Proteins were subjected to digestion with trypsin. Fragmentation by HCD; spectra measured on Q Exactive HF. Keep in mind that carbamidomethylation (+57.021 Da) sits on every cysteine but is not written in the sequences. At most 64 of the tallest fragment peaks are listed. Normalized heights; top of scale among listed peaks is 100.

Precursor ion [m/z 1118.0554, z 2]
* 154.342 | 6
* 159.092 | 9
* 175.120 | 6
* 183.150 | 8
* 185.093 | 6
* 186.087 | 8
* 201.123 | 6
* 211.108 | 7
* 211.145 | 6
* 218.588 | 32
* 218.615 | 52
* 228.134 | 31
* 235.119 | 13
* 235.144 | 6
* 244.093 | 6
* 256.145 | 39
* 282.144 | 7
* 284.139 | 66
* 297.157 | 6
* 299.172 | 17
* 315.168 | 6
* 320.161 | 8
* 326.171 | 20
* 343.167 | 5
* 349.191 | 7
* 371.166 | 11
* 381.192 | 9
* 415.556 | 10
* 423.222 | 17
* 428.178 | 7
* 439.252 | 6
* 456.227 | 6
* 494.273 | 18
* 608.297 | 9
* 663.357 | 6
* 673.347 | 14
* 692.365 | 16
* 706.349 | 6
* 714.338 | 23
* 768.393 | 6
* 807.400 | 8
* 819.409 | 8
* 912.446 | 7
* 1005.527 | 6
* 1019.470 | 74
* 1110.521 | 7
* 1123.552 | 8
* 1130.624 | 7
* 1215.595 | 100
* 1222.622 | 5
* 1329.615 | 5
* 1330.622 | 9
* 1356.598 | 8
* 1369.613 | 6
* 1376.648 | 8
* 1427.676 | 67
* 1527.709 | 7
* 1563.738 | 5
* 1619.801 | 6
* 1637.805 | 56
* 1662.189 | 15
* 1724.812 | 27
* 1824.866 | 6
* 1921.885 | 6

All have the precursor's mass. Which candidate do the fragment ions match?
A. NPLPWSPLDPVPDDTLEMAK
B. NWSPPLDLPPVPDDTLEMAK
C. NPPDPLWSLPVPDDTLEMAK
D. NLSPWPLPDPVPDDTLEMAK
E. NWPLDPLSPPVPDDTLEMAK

Answer: D
How many b and y ions match? 7 for A, 6 for B, 6 for C, 14 for D and 7 for E.

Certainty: secure
Peaks accounted for:
m/z 159.092: Imm-W
m/z 183.150: internal PL-CO
m/z 185.093: internal SP
m/z 201.123: y2-NH3+
m/z 211.108: b2-NH3+
m/z 211.145: internal PL
m/z 228.134: b2+
m/z 256.145: internal PW-CO
m/z 284.139: internal PW
m/z 297.157: b3-H2O+
m/z 315.168: b3+
m/z 326.171: internal LPD
m/z 349.191: y3+
m/z 381.192: internal PWP
m/z 423.222: internal PLPD
m/z 494.273: internal PWPL
m/z 608.297: y11++
m/z 692.365: y6+
m/z 714.338: y13++
m/z 807.400: y7+
m/z 819.409: y15++
m/z 912.446: y16++
m/z 1019.470: y9+
m/z 1215.595: y11+
m/z 1330.622: y12+
m/z 1427.676: y13+
m/z 1619.801: y15-H2O+
m/z 1637.805: y15+